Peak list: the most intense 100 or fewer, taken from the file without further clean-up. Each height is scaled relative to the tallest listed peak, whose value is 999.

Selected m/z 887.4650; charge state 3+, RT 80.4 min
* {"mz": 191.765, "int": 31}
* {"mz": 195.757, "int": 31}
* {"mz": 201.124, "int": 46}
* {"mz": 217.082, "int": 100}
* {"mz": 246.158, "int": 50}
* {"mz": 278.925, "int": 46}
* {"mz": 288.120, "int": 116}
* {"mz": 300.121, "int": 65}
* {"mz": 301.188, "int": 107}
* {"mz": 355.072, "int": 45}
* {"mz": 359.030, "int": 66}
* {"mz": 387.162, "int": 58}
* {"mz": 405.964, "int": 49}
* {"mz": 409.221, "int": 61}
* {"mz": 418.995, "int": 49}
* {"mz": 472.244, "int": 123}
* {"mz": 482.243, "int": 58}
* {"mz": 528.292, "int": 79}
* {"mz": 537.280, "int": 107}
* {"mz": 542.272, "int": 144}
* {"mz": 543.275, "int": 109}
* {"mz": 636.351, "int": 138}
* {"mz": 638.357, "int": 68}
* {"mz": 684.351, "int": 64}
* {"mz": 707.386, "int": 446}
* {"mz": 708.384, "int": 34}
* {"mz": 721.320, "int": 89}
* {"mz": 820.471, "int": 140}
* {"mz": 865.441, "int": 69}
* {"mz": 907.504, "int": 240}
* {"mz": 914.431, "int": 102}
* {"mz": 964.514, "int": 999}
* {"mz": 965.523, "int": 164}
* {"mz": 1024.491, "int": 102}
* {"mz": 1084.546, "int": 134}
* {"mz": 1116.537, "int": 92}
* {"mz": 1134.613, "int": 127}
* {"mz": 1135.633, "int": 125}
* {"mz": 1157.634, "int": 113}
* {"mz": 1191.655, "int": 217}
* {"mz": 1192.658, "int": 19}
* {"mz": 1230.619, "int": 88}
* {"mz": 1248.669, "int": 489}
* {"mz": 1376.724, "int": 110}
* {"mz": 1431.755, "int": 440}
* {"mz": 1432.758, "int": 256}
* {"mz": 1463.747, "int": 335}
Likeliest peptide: TADLAAGQWVAISGAGGGLGSLAVQYAR
Conf.: 0.99
Formula: C117H186N34O37; Calculated monoisotopic mass: 2659.3718 Da; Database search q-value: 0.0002; Order not shown by the fragments: T1-D3, L4-A5, A6-W9, V10-A11, G14-A15, G18-L19, A27-R28
Labelled peaks:
  246.158 y2
  409.221 y3
  537.280 y4
  636.351 y5
  707.386 y6
  820.471 y7
  907.504 y8
  964.514 y9
  1134.613 y11
  1191.655 y12
  1248.669 y13
  1376.724 y15
  1463.747 y16
  288.120 b3
  472.244 b5
  914.431 b9
  1084.546 b11
  201.124 int. IS
  708.384 y6 iso1
  965.523 y9 iso1
  1192.658 y12 iso1

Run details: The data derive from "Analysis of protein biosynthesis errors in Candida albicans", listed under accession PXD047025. The analysed material came from Candida albicans. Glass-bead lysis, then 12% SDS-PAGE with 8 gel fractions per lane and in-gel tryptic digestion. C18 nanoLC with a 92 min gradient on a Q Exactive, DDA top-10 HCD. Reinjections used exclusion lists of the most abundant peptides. Cleavage enzyme: trypsin. The instrument in this experiment was Q Exactive.